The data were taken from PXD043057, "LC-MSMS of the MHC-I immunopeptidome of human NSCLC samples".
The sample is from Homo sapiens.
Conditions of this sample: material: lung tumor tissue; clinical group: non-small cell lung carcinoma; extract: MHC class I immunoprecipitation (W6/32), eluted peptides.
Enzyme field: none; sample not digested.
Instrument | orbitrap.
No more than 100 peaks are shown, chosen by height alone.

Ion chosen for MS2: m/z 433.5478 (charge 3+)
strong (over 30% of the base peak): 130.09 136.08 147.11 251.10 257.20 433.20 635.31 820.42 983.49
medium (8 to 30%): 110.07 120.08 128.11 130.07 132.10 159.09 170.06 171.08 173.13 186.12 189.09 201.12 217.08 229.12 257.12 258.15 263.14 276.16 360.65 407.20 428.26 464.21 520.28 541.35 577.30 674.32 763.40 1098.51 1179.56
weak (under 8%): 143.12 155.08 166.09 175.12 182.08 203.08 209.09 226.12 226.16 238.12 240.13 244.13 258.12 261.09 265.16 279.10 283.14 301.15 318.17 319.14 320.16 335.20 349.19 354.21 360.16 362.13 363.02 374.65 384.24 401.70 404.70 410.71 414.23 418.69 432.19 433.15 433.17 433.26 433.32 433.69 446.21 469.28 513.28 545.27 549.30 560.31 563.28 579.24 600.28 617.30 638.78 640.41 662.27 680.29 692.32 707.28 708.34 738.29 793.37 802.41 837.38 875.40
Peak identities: 136.08 -> Y immonium, 820.42 -> y7, 983.49 -> y8, 147.11 -> y1, 251.10 -> int DY-28, 130.09 -> y1-17, 635.31 -> y5, 173.13 -> a2, 258.15 -> y2-18, 217.08 -> int TD, 520.28 -> y4, 189.09 -> int TD-28, 1098.51 -> y9, 276.16 -> y2, 186.12 -> int GK, 407.20 -> y3, 229.12 -> int DL, 201.12 -> b2, 763.40 -> y6, 464.21 -> int DYGK, 301.15 -> int GKD, 617.30 -> y5-18, 414.23 -> int GKDL, 360.16 -> int DLM, 261.09 -> int ME, 802.41 -> y7-18, 410.71 -> y7^2+, 279.10 -> int DY, 600.28 -> y10^2+, 349.19 -> int YGK
ID: VTDYGKDLMEK (confidence 0.99)
Chemical formula: C56H91N13O20S; Precursor mass error: -0.6 ppm; Matched intensity: 53%; Bonds covered: 10 of 10; Protein match: Apolipoprotein A-II (APOA2, P02652); Residues: 41-51; Residues whose order the peaks leave open: none